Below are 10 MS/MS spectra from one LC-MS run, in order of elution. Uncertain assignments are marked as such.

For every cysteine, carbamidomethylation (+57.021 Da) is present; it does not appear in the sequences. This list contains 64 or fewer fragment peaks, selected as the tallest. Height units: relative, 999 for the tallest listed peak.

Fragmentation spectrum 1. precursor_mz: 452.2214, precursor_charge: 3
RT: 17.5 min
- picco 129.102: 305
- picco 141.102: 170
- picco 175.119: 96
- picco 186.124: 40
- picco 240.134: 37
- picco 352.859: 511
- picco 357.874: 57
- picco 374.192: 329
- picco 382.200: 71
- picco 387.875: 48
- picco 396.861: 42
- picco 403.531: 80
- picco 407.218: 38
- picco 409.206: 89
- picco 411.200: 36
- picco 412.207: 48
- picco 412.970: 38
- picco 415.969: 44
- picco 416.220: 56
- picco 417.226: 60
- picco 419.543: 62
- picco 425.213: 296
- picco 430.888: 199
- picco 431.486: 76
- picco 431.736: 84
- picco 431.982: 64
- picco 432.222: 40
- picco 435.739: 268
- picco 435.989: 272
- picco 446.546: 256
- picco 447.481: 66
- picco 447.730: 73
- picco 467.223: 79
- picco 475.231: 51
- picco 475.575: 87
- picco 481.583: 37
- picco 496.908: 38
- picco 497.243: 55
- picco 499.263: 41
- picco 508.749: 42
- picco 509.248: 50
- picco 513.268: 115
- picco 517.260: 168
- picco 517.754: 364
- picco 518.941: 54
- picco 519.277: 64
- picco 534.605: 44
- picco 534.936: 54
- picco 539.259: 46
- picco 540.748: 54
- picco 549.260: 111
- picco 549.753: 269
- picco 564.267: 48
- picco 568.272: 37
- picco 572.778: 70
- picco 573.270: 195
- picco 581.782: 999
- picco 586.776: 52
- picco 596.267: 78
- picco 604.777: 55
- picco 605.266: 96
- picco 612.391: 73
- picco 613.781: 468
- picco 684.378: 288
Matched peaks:
  467.223 y3 +YRE
  596.267 y4 +E
  412.207 y6^2 +AR
  549.753 y8^2 +QM[Oxidation]
  613.781 y9^2 +Q
  517.754 y8-CH4SO^2
  540.748 y8-H2O^2
  581.782 y9-CH4SO^2
  604.777 y9-H2O^2
  605.266 y9-NH3^2
  240.134 b2-NH3
  430.888 p-CH4SO^3
  446.546 p-NH3^3
Rank 1: KQQM[Oxidation]AREYRE
Chance of being right: 95%
Not ruled out: nothing close
Explained intensity: 36%
Backbone bonds with an ion: 5 of 9
Measured neutral mass: 1353.642 Da

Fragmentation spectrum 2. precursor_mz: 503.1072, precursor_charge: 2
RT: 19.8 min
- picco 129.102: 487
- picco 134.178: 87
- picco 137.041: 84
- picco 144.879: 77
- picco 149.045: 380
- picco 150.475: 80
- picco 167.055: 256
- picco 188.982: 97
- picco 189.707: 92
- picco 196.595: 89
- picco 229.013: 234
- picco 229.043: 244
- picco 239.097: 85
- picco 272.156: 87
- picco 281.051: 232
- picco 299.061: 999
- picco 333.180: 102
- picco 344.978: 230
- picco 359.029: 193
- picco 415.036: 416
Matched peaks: nothing assigned
Rank 1: no reliable match
Measured neutral mass: 1004.200 Da

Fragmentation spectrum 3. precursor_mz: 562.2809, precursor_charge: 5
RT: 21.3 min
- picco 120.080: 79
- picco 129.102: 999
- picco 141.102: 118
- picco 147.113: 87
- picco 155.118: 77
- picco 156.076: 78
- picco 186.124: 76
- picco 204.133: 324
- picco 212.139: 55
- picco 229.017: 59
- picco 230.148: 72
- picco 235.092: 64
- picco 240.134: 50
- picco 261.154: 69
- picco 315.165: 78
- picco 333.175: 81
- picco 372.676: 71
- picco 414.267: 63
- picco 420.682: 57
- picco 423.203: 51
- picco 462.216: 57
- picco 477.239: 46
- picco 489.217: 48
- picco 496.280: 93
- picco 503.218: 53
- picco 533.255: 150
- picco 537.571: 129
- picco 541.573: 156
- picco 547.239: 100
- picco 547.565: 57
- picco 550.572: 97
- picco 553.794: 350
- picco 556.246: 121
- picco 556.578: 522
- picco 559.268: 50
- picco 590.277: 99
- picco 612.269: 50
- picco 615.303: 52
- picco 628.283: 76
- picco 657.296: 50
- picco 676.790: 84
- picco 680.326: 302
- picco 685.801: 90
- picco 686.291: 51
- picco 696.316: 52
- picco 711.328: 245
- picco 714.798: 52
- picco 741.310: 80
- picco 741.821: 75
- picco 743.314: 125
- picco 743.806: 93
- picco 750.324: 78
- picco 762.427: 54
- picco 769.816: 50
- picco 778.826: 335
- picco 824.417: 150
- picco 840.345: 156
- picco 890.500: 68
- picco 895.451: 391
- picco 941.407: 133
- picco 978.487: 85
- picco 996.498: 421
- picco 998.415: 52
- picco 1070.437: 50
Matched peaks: nothing assigned
Rank 1: unknown
Measured neutral mass: 2806.368 Da

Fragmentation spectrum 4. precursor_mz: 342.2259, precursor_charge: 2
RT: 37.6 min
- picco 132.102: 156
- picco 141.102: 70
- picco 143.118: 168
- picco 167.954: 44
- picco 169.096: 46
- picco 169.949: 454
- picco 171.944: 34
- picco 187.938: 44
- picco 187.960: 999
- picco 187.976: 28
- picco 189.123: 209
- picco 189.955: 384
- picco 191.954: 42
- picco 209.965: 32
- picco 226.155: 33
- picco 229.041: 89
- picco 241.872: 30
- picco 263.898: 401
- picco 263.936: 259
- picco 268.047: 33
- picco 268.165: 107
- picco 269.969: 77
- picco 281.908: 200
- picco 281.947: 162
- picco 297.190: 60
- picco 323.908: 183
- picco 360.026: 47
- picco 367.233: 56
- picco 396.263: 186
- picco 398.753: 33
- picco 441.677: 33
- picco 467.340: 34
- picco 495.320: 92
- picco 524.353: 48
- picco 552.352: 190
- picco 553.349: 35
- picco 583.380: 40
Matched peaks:
  132.102 y1 +I
  189.123 y2 +G
  226.155 b2 +KP
  297.190 b3 +A
  396.263 b4 +V
  495.320 b5 +V
  552.352 b6 +G
  268.165 b6-NH3^2
  524.353 a6
  367.233 internal-PAVV
Rank 1: KPAVVGI
Chance of being right: 55%
Not ruled out: KPIGVGI - 10%
Different peptides fit this precursor.
Measured neutral mass: 682.437 Da

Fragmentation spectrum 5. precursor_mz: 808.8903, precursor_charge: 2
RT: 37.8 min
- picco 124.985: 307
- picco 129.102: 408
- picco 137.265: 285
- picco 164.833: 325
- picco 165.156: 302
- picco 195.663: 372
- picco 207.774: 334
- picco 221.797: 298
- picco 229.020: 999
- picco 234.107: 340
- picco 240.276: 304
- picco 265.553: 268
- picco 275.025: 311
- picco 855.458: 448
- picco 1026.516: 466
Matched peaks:
  234.107 y2 +SQ
  855.458 b8
  1026.516 b10 +GN
Rank 1: KVEQLGAEGNVEESQ
Chance of being right: 60%
Not ruled out: nothing close
Measured neutral mass: 1615.766 Da

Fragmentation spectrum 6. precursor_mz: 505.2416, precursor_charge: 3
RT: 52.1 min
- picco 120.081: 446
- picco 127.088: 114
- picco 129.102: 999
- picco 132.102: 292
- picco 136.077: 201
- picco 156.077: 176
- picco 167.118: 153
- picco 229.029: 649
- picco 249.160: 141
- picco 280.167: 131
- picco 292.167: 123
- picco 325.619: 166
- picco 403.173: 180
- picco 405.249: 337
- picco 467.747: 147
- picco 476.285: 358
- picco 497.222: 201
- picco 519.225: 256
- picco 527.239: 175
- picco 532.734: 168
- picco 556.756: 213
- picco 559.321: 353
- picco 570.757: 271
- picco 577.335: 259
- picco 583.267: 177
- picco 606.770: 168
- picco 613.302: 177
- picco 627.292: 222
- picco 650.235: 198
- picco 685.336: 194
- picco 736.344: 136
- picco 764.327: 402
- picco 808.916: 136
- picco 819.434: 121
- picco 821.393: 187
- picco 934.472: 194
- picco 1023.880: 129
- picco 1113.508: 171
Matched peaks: nothing assigned
Rank 1: unidentified
Measured neutral mass: 1512.703 Da

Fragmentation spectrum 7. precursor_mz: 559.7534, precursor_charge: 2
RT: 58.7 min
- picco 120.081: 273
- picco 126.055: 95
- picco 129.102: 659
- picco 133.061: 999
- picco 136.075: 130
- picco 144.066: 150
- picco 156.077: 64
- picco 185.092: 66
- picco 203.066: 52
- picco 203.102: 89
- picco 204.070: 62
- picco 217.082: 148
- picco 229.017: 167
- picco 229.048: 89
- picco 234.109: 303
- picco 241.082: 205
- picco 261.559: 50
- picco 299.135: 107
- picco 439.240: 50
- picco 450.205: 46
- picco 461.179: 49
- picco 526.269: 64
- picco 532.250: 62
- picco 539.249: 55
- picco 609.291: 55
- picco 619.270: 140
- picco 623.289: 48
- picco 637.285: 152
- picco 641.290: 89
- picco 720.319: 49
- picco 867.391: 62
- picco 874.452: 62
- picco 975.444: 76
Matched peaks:
  133.061 y1 +N
  234.109 y2 +T
  975.444 y8
  144.066 b1 +[Acetyl]-T
  637.285 b5
  217.082 y2-NH3
  241.082 b2-H2O
  619.270 b5-H2O
  867.391 b7-H2O
  609.291 a5
  185.092 internal-TT-H2O
  203.066 internal-DS
  203.102 internal-TT
  526.269 internal-SKYF
  120.081 imm F
  136.075 imm Y
Rank 1: [Acetyl]-TDSKYFTTN
Chance of being right: 85%
Not ruled out: nothing close
Explained intensity: 62%
Backbone bonds with an ion: 4 of 8
Measured neutral mass: 1117.492 Da

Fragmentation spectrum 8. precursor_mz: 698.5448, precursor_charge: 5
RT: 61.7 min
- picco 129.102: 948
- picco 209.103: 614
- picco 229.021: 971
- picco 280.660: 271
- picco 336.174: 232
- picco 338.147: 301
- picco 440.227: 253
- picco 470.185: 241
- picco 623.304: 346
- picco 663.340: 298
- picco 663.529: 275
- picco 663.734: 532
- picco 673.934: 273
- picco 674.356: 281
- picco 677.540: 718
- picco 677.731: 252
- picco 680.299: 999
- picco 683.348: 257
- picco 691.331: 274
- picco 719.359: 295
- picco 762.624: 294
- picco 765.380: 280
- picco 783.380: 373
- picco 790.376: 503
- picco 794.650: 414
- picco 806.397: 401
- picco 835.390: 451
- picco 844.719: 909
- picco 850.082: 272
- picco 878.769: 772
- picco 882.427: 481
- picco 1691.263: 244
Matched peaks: nothing assigned
Rank 1: none found
Measured neutral mass: 3487.688 Da

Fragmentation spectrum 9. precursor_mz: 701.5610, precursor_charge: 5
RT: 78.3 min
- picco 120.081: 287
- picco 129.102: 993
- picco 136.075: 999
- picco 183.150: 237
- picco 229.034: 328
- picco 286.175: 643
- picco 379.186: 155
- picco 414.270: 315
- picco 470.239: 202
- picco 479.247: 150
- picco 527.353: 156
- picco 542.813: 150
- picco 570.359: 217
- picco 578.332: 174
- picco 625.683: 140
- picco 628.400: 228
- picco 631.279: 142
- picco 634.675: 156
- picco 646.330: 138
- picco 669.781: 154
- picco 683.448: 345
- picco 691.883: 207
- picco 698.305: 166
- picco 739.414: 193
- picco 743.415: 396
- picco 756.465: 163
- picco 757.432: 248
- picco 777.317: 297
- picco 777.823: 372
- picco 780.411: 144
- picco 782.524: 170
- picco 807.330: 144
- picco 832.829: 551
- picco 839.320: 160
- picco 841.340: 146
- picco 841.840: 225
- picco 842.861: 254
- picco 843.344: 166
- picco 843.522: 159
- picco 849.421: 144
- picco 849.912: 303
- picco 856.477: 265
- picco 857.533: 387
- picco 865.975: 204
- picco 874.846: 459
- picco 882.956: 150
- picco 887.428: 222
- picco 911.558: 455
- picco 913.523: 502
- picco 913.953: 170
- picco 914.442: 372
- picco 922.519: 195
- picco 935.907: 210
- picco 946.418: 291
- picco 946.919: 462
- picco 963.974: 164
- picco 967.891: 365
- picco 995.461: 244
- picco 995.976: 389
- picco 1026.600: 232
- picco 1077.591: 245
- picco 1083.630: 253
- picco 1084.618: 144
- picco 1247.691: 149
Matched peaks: nothing assigned
Rank 1: none found
Measured neutral mass: 3502.769 Da

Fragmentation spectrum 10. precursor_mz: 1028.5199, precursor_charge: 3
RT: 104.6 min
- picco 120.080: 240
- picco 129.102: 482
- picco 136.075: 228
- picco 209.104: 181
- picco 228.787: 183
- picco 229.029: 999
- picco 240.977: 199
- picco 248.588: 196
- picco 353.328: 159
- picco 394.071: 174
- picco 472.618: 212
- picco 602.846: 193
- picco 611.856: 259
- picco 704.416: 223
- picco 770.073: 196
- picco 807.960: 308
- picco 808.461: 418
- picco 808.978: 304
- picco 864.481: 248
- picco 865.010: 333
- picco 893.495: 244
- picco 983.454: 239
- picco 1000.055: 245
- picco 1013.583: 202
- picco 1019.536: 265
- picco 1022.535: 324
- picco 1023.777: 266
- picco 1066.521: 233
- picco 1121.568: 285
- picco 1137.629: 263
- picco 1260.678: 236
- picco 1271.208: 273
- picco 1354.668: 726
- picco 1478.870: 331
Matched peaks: nothing assigned
Rank 1: unassigned
Measured neutral mass: 3082.538 Da

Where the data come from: The sample originates from Homo sapiens. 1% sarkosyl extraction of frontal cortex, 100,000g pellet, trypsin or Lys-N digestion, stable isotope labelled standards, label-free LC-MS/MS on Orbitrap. Sample conditions: material: frontal cortex; clinical group: Alzheimer's disease. The peptides result from digestion with Lys-N. The instrument in this experiment was Orbitrap Eclipse; ions were fragmented by HCD.